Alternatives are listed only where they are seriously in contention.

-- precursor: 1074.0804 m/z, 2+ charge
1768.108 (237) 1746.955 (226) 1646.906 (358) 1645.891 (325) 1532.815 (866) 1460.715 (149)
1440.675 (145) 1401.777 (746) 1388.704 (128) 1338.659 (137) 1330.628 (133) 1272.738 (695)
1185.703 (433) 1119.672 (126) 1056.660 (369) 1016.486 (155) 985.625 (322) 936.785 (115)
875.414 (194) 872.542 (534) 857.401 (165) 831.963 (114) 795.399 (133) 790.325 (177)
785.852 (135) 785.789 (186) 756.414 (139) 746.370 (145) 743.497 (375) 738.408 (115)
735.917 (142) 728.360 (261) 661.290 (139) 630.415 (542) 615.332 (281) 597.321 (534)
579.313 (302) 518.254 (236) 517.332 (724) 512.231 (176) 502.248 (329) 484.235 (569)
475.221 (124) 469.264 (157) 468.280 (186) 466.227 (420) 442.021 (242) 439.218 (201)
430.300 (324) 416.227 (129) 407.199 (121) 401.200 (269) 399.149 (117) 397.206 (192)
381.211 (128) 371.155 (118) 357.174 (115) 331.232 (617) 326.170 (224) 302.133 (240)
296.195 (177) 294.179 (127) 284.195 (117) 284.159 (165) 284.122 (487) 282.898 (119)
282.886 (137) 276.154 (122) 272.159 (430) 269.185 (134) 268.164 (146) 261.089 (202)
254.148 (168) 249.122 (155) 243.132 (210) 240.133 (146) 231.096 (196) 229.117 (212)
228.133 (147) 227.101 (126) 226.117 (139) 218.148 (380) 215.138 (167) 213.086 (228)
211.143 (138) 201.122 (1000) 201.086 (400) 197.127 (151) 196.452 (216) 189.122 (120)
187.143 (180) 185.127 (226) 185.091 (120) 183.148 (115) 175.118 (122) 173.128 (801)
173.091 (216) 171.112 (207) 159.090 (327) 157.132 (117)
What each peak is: 157.132 int(LA-CO), 173.091 int(AE-CO), 173.128 a2, 185.127 int(LA), 187.143 int(TL-CO), 197.127 int(TL-H2O), 201.086 int(AE), 201.122 b2, 213.086 int(ET-H2O), 215.138 int(TL), 218.148 y2, 231.096 int(ET), 243.132 int(LE), 254.148 b3-H2O, 261.089 int(ME), 272.159 b3, 284.122 int(AET-H2O), 284.195 int(VLA), 302.133 int(AET), 331.232 y3, 401.200 b4, 430.300 y4, 475.221 int(ETLM), 484.235 b5-H2O, 502.248 b5, 517.332 y5, 597.321 b6-H2O, 615.332 b6, 630.415 y6, 728.360 b7-H2O, 743.497 y7, 746.370 b7, 857.401 b8-H2O, 872.542 y8, 875.414 b8, 985.625 y9, 1056.660 y10, 1185.703 y11, 1272.738 y12, 1401.777 y13, 1532.815 y14, 1645.891 y15, 1646.906 y15 iso1, 1746.955 y16
Putative peptide: SLAETLMESEALEILSVLAK, firm
Calculated mass: 2146.1443 Da | Precursor mass error: +0.9 ppm | Intensity explained: 64% | Bond coverage: 17 of 19 | Protein match: Unc-45 myosin chaperone A (UNC45A, A0A671Y9B2) | Position in protein: 883-902 | Measured neutral mass: 2146.146 Da | Order not fixed by the main ion series: S1-L2, A19-K20

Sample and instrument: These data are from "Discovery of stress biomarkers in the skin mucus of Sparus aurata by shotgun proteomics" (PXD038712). The sample was taken from Sparus aurata. Recorded for this sample: material: skin mucus; treatment: hypoxia. The proteins had been digested by trypsin. The instrument used was Q Exactive.